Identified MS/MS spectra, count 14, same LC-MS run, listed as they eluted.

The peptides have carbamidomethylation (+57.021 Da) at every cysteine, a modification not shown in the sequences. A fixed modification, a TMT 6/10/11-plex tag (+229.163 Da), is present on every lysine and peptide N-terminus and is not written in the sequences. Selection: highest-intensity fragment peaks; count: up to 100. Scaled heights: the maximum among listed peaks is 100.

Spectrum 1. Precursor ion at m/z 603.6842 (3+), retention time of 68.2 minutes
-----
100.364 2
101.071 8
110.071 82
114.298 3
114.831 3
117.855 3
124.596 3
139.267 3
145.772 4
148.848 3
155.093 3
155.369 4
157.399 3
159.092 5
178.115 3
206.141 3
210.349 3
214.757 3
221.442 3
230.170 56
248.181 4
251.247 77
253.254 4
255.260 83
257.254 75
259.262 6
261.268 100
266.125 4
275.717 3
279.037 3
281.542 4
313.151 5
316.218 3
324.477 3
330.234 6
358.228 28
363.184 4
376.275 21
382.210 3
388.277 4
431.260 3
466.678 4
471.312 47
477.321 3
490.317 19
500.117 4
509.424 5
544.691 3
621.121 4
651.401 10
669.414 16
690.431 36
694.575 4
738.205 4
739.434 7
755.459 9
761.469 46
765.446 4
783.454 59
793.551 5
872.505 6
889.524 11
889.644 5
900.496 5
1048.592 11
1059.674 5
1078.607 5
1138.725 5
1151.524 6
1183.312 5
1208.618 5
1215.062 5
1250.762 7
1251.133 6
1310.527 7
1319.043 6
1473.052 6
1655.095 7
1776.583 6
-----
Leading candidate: QLPTNHQASLNK
Confidence: 0.99
Fragment annotation:
  101.071 imm. Q
  110.071 imm. H
  230.170 cleaved tag
  313.151 PTN internal
  330.234 a1
  358.228 b1
  376.275 y1
  471.312 b2
  490.317 y2
  651.401 b4-H2O
  669.414 b4
  690.431 y4
  755.459 a5
  761.469 y5
  765.446 b5-H2O
  783.454 b5
  872.505 y6-NH3
  889.524 y6

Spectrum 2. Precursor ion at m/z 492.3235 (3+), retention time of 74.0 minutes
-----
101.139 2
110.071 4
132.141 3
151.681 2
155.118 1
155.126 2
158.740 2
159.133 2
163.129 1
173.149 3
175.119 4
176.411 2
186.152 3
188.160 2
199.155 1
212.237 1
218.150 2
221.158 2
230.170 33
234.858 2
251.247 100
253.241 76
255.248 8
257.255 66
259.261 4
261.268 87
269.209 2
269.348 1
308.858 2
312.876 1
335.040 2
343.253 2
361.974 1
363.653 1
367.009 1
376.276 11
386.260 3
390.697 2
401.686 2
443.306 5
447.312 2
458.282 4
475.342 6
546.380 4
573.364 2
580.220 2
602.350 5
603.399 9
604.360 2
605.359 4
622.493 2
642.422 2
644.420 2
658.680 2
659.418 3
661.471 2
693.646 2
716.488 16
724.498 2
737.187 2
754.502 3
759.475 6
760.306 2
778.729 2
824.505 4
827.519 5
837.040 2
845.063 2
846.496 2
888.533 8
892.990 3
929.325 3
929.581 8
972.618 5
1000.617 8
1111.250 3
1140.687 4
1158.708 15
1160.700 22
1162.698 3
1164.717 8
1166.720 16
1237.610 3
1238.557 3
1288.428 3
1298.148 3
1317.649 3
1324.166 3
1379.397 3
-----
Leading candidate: KGDLGAVK
Confidence: 0.90
Fragment annotation:
  230.170 cleaved tag
  376.276 y1
  475.342 y2
  546.380 y3
  603.399 y4
  716.488 y5
  759.475 b3
  888.533 y7
  929.581 b5
  972.618 a6
  1000.617 b6

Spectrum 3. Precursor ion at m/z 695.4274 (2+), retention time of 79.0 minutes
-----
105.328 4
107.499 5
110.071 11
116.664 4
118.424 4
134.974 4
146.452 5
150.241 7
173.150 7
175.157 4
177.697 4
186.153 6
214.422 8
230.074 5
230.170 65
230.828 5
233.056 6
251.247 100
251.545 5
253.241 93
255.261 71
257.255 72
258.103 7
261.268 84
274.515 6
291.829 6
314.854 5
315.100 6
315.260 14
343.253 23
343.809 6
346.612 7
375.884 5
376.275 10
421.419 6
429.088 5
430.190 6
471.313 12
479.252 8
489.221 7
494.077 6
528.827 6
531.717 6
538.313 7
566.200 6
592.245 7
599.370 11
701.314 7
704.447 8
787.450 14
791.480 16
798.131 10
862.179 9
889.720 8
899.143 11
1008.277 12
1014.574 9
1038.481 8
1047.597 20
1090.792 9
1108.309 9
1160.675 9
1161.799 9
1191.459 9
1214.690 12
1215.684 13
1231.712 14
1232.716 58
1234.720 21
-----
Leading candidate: IQQSTLNK
Confidence: 0.90
Fragment annotation:
  230.170 cleaved tag
  315.260 a1
  343.253 b1
  376.275 y1
  471.313 b2
  599.370 b3
  704.447 y4
  787.450 b5
  791.480 y5
  1014.574 b7
  1047.597 y7

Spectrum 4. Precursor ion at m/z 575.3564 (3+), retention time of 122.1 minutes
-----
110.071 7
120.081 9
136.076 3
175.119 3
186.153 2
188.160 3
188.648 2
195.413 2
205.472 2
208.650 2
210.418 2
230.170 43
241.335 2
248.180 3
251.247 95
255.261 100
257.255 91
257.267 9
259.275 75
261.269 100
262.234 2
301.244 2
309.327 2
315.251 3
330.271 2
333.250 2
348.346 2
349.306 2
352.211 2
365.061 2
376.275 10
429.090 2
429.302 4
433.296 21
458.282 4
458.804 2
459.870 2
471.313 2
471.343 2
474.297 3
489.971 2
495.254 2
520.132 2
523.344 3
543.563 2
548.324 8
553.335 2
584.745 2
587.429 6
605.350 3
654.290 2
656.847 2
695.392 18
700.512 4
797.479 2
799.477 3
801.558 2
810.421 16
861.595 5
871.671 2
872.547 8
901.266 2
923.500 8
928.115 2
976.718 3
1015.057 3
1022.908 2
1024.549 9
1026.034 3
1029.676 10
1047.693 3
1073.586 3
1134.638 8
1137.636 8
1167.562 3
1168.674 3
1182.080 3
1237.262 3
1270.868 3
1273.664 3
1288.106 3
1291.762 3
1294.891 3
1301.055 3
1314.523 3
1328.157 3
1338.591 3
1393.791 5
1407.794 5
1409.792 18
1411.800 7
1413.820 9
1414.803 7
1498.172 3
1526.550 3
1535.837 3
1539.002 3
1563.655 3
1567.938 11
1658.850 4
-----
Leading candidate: KITIDFDGK
Confidence: 0.90
Fragment annotation:
  120.081 imm. F
  230.170 cleaved tag
  376.275 y1
  433.296 y2
  548.324 y3
  587.429 b1
  695.392 y4
  700.512 b2
  801.558 b3
  810.421 y5
  923.500 y6
  1024.549 y7
  1029.676 b5
  1137.636 y8
  1291.762 b7

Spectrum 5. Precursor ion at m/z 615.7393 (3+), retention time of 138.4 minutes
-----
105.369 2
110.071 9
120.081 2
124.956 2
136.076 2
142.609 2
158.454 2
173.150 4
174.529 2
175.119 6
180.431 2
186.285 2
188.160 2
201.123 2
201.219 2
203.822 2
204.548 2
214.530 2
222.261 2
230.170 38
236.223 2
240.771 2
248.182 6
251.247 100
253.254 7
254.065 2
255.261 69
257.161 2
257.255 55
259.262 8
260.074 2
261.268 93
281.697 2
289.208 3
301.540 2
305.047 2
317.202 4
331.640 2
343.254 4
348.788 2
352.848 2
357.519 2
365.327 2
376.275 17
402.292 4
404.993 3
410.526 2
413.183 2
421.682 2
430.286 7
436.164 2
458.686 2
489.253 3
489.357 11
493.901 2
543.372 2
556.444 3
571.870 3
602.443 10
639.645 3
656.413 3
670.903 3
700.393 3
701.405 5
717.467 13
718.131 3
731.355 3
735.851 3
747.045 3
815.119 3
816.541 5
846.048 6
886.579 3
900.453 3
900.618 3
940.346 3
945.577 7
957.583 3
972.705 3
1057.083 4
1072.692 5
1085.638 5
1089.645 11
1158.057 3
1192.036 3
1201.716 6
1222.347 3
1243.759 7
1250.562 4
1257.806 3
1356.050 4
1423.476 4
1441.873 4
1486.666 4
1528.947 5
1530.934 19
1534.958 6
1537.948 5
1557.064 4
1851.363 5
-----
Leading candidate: SLIKEVDIIK
Confidence: 0.90
Fragment annotation:
  230.170 cleaved tag
  289.208 a1
  317.202 b1
  376.275 y1
  402.292 a2
  430.286 b2
  489.357 y2
  543.372 b3
  602.443 y3
  717.467 y4
  816.541 y5
  900.618 b4
  945.577 y6
  1243.759 b7

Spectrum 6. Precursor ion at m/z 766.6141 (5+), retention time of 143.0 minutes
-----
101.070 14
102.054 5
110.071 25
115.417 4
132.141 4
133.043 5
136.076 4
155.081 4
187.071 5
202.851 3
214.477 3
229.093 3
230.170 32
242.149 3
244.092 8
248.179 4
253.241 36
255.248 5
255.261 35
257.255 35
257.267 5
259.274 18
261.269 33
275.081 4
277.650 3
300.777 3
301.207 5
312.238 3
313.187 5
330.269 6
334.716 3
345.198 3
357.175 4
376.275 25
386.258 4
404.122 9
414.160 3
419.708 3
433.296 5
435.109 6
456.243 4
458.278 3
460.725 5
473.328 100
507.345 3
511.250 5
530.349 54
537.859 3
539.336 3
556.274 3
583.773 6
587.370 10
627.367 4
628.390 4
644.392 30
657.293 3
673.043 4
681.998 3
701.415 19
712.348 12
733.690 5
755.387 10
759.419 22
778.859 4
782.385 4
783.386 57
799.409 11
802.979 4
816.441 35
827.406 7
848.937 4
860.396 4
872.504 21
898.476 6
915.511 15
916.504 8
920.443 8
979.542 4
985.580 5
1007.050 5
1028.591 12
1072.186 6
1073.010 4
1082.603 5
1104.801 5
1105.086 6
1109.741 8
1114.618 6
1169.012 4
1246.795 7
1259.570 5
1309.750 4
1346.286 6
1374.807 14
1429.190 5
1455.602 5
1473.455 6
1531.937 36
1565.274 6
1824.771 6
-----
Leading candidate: AKPQILHGGWGPEQQCGGELQALVDNNPK
Confidence: 0.90
Fragment annotation:
  101.070 imm. Q
  102.054 imm. E
  110.071 imm. H
  133.043 imm. C(cam)
  230.170 cleaved tag
  244.092 GGE internal
  275.081 CGG internal
  301.207 b1
  313.187 LQA internal
  357.175 GGEL internal
  376.275 y1
  404.122 CGGE internal
  473.328 y2
  587.370 y3
  701.415 y4
  799.409 y5-NH3
  816.441 y5
  898.476 y6-NH3
  915.511 y6
  979.542 b14++
  1028.591 y7
  1082.603 y8-NH3
  1109.741 b6
  1246.795 b7

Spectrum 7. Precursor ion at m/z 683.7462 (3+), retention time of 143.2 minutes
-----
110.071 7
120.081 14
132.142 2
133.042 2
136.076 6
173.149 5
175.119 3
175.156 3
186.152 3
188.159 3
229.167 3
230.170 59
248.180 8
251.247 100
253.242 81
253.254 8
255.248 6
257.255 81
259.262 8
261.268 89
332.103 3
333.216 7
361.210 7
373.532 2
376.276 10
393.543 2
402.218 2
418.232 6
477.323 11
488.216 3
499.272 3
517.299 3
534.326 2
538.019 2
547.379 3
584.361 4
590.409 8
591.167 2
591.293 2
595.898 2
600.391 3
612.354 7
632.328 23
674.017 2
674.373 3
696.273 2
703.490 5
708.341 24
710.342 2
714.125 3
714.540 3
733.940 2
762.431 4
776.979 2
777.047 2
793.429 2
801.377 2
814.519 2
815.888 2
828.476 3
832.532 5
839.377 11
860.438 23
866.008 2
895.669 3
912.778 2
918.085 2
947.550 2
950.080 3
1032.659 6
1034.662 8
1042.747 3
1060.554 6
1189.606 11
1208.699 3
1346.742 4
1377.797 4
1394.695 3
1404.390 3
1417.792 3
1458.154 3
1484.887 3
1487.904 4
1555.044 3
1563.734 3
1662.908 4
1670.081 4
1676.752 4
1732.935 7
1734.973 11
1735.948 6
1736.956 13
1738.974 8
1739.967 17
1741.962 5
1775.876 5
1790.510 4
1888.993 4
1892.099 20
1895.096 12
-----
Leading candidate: MGVDIDKEILTK
Confidence: 0.90
Fragment annotation:
  230.170 cleaved tag
  333.216 a1
  361.210 b1
  376.276 y1
  418.232 b2
  477.323 y2
  517.299 b3
  590.409 y3
  632.328 b4
  703.490 y4
  814.519 y5-H2O
  828.476 b11-H2O++
  832.532 y5
  860.438 b6
  1346.742 b8

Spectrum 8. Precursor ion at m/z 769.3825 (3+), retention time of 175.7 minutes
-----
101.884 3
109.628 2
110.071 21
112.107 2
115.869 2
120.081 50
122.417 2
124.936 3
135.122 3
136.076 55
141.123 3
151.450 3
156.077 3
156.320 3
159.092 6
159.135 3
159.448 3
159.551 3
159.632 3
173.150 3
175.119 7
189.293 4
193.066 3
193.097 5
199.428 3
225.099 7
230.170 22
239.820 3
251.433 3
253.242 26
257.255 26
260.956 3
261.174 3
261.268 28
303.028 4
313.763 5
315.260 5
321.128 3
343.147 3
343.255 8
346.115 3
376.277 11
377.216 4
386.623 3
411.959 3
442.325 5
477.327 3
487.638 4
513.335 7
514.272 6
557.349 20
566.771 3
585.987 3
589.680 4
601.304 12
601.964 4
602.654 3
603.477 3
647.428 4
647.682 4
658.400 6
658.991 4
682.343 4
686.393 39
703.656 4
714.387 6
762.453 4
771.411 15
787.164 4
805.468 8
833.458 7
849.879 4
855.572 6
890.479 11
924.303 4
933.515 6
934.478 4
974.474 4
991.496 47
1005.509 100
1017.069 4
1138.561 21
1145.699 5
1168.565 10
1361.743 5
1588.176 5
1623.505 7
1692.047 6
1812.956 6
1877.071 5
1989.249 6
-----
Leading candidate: LVDEFGDYFGYGISHTTR
Confidence: 0.99
Fragment annotation:
  110.071 imm. H
  120.081 imm. F
  136.076 imm. Y
  175.119 y1
  225.099 SH internal
  230.170 cleaved tag
  315.260 a1
  343.255 b1
  377.216 y3
  442.325 b2
  514.272 y4
  557.349 b3
  601.304 y5
  658.400 a4
  686.393 b4
  714.387 y6
  771.411 y7
  805.468 a5
  833.458 b5
  890.479 b6
  934.478 y8
  974.474 y9-NH3
  991.496 y9
  1005.509 b7
  1138.561 y10
  1168.565 b8

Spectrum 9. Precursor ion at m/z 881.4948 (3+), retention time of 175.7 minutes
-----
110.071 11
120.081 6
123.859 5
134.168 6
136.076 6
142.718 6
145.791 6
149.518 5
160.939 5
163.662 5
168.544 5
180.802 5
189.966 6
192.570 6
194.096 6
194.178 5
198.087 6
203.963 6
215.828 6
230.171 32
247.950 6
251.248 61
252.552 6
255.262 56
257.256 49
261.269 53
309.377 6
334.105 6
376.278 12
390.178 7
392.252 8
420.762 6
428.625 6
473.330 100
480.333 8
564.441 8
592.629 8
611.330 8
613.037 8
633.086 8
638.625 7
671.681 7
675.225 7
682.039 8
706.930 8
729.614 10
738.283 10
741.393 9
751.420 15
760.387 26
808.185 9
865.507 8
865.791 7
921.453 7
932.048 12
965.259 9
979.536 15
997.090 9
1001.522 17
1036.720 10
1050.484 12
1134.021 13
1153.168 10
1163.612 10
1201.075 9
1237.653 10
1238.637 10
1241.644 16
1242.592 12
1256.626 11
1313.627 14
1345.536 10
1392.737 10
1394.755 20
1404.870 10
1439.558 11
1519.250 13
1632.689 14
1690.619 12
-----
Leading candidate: IKYEWTDVGILDYDPK
Confidence: 0.90
Fragment annotation:
  136.076 imm. Y
  230.171 cleaved tag
  376.278 y1
  473.330 y2
  751.420 y4
  979.536 y6
  1394.755 b7

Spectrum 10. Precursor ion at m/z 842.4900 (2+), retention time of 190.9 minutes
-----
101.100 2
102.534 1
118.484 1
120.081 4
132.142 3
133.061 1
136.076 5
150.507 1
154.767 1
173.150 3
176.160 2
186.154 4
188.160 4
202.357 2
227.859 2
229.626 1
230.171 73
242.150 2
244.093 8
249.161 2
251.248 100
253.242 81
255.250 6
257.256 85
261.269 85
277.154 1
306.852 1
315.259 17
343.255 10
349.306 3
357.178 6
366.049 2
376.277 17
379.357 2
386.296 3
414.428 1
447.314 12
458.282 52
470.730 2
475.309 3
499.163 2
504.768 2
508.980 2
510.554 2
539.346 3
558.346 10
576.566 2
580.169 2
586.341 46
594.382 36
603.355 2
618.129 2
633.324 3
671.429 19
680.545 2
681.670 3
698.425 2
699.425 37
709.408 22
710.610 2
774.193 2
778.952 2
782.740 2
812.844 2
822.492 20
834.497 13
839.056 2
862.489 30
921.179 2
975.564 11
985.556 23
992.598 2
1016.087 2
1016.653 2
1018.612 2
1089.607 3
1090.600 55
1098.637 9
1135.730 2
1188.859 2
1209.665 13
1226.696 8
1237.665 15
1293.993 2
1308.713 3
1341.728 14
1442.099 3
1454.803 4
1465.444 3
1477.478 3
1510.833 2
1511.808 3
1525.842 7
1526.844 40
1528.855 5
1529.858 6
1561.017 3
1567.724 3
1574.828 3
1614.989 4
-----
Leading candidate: IDQLYLDFAK
Confidence: 0.99
Fragment annotation:
  120.081 imm. F
  136.076 imm. Y
  230.171 cleaved tag
  242.150 QL internal
  244.093 DQ internal
  249.161 LY-CO internal
  277.154 LY internal
  315.259 a1
  343.255 b1
  357.178 DQL internal
  376.277 y1
  447.314 y2
  458.282 b2
  558.346 a3
  586.341 b3
  594.382 y3
  671.429 a4
  699.425 b4
  709.408 y4
  822.492 y5
  834.497 a5
  862.489 b5
  975.564 b6
  985.556 y6
  1090.600 b7
  1098.637 y7
  1209.665 y8-NH3
  1226.696 y8
  1237.665 b8
  1308.713 b9
  1341.728 y9

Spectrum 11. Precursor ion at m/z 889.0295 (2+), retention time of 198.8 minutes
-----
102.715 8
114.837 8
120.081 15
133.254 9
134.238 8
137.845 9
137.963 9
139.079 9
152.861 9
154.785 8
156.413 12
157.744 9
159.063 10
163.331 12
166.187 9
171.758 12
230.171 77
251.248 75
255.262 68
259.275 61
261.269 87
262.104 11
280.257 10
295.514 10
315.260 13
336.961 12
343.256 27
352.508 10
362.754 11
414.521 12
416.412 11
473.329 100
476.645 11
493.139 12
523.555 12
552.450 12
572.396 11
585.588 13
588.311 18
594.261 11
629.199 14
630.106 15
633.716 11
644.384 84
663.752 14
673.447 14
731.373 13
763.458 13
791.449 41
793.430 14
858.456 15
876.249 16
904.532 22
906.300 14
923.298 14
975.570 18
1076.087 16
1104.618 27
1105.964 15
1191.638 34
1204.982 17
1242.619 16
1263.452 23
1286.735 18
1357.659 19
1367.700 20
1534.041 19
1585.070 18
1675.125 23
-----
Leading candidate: LVSDFLAESLPK
Confidence: 0.99
Fragment annotation:
  120.081 imm. F
  230.171 cleaved tag
  315.260 a1
  343.256 b1
  473.329 y2
  644.384 b4
  673.447 y4
  763.458 a5
  791.449 b5
  904.532 b6
  975.570 b7
  1104.618 b8
  1191.638 b9
  1286.735 b10-H2O

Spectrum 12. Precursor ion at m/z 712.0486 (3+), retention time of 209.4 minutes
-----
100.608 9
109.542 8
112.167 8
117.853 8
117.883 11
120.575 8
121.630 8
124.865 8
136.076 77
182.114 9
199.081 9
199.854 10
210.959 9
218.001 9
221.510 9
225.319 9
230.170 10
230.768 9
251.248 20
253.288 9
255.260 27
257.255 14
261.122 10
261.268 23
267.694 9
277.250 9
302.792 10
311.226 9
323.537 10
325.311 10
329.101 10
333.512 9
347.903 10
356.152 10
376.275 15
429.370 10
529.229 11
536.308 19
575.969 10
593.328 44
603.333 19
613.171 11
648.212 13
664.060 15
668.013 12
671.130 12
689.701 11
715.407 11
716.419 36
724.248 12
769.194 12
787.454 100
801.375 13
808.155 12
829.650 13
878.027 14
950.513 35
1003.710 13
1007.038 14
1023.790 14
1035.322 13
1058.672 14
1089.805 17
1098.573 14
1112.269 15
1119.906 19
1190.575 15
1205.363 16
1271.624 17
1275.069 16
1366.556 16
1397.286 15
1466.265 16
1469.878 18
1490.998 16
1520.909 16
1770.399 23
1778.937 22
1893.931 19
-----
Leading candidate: FPELAYIYSDLGCK
Confidence: 0.99
Fragment annotation:
  136.076 imm. Y
  230.170 cleaved tag
  376.275 y1
  536.308 y2
  593.328 y3
  603.333 b3
  716.419 b4
  787.454 b5
  950.513 b6

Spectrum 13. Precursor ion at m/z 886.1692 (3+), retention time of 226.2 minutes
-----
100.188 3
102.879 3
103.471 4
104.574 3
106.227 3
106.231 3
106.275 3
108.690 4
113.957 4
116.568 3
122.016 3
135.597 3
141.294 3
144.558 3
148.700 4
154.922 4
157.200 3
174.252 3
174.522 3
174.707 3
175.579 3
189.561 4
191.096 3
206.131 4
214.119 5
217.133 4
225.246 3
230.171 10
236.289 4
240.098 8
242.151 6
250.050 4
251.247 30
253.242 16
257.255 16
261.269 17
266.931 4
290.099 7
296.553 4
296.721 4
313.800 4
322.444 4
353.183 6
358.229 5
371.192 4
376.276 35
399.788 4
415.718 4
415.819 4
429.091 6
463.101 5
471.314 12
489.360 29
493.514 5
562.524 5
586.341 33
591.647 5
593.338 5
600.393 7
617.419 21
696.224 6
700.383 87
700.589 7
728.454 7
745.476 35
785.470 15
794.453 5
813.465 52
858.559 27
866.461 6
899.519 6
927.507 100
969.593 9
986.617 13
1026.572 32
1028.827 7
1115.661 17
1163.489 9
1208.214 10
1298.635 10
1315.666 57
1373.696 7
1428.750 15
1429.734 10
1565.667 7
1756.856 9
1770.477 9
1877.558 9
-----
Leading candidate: GALDNLNVSSDLLEQLQQLK
Confidence: 0.99
Fragment annotation:
  214.119 NV internal
  230.171 cleaved tag
  242.151 QL internal
  290.099 SSD internal
  353.183 LEQ-H2O internal
  358.229 b2
  371.192 LEQ internal
  376.276 y1
  471.314 b3
  489.360 y2
  586.341 b4
  600.393 y3-NH3
  617.419 y3
  700.383 b5
  728.454 y4-NH3
  745.476 y4
  785.470 a6
  813.465 b6
  858.559 y5
  899.519 a7
  927.507 b7
  969.593 y6-NH3
  986.617 y6
  1026.572 b8
  1115.661 y7
  1298.635 b11-NH3
  1315.666 b11
  1428.750 b12

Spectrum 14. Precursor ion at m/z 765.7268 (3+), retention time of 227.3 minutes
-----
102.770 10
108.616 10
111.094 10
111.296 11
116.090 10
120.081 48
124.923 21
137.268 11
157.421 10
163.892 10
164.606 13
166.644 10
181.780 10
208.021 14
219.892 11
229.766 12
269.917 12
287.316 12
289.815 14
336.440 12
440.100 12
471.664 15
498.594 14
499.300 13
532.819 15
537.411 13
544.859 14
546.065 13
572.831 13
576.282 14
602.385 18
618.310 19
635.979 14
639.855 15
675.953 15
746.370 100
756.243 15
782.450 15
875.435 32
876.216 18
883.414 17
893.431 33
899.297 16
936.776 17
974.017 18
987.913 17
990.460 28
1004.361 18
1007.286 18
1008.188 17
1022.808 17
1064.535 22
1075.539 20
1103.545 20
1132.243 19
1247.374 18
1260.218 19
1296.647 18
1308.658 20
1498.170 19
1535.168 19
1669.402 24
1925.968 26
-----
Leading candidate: ICDAGFLSVLDFNDNPLR
Confidence: 0.90
Fragment annotation:
  120.081 imm. F
  499.300 y4
  618.310 b3
  746.370 b5
  875.435 y7
  893.431 b6
  990.460 y8
  1075.539 b8-H2O
  1103.545 y9

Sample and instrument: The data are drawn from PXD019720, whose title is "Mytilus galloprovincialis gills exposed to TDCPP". The material is from Mytilus galloprovincialis. Sample conditions: run type: fraction series; material: gills; mixed conditions: control, solvent control (acetone) and TDCPP 10 µg/L at 7 and 28 days; extract: high pH reversed-phase peptide fraction; fraction: fraction 6. Protease used: trypsin. For these measurements the instrument was LTQ Orbitrap Elite.